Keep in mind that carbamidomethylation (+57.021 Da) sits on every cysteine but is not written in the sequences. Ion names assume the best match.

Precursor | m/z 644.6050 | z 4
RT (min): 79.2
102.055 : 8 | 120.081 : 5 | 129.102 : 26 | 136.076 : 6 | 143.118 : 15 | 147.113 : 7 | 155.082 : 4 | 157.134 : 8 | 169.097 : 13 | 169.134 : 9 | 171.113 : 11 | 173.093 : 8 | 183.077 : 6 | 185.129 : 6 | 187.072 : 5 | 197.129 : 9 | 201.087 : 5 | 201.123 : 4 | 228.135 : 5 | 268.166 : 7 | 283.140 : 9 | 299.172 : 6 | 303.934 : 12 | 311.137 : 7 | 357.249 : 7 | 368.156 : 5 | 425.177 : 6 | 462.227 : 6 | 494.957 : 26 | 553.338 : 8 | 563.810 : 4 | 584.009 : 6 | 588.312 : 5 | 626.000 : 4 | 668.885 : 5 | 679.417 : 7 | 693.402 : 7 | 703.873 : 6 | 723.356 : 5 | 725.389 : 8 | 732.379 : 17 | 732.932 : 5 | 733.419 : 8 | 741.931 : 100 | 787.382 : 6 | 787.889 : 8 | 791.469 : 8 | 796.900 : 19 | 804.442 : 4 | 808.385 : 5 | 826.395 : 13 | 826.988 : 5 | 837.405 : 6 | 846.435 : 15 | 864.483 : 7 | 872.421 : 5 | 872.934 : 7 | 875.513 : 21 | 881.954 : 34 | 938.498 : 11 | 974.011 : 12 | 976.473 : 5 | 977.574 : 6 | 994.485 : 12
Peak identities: y13++ at 741.931; y13+++ at 494.957; y1-H2O at 129.102; y16++ at 875.513; a2 at 143.118; b9 at 826.395; internal PA at 169.097; b11 at 994.485; b2 at 171.113; internal VP-CO at 169.134; internal VP at 197.129; E immonium at 102.055; y14++ at 791.469; y13-NH3++ at 733.419; internal AE-CO at 173.093; y6 at 679.417; internal PAV at 268.166; y1 at 147.113; y12++ at 693.402; y3 at 357.249; internal AE-H2O at 183.077; y16+++ at 584.009; y15++ at 826.988; y13-H2O++ at 732.932; internal AE at 201.087; b11-H2O at 976.473; internal EG at 187.072; b9-H2O at 808.385; internal LS at 201.123
Proposed peptides:
- GLLSS(-18.01)AEGEPAVPVLSNHRPPQPLK - 0.10
- GLLS(-18.01)SAEGEPAVPVLSNHRPPQPLK - 0.10
- GLLSSAE(-18.01)GEPAVPVLSNHRPPQPLK - 0.10
- GLLSSAEGE(-18.01)PAVPVLSNHRPPQPLK - 0.10
Positional isomers that this scan does not fully resolve.
Observed mass: 2574.391 Da

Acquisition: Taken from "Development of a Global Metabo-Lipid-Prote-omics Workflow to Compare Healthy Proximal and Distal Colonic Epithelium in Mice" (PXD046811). Material from Mus musculus was analysed. Sample conditions: genotype: wild type; health: healthy. The peptides come from proteins digested with trypsin. Instrument = Q Exactive HF-X; fragmentation = HCD.